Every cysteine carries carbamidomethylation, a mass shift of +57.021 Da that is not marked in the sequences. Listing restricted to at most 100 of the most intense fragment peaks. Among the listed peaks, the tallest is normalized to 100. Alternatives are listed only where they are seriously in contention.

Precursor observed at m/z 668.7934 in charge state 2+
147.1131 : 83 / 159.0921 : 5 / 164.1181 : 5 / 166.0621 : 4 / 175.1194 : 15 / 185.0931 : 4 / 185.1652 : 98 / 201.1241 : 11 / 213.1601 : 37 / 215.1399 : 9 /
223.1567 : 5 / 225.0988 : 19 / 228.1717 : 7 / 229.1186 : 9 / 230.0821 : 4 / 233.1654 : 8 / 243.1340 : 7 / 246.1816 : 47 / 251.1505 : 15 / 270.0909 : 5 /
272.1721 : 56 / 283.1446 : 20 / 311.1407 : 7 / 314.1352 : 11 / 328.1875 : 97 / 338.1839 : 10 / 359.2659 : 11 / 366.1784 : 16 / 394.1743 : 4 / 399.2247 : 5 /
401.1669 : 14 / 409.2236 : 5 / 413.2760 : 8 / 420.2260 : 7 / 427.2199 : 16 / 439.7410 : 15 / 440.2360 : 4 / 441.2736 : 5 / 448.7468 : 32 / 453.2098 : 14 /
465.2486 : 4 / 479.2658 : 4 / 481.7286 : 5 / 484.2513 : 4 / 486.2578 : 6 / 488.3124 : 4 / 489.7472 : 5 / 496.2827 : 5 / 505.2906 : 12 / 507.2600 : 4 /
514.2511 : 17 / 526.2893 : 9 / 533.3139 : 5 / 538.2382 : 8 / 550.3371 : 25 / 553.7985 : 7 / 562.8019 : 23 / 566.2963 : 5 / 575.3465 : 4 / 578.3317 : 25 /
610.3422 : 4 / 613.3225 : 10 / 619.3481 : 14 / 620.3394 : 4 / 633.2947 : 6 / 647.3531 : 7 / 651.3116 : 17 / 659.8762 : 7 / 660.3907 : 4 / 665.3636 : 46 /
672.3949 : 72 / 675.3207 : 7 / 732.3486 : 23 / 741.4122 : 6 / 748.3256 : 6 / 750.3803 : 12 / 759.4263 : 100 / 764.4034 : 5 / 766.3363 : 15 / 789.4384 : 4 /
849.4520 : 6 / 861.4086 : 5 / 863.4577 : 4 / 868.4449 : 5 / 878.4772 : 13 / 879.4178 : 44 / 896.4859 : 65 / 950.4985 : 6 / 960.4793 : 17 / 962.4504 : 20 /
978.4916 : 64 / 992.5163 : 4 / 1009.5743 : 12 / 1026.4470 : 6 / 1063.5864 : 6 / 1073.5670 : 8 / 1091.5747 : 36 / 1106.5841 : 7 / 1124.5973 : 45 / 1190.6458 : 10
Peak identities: [(175.1194, "y1"), (409.2236, "y3"), (675.3207, "y5"), (732.3486, "y6"), (879.4178, "y7"), (1026.4470, "y8"), (311.1407, "b2"), (861.4086, "y7-H2O"), (962.4504, "y8-CH4SO"), (283.1446, "a2")]
Plausible peptides:
- FYM(+15.99)FGHEFSR (80%)

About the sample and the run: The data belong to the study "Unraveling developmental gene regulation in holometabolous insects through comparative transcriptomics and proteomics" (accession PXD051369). The origin of the sample is Bombyx mori. The proteins underwent trypsin digestion. How were the spectra acquired? On Orbitrap Exploris 480, using HCD.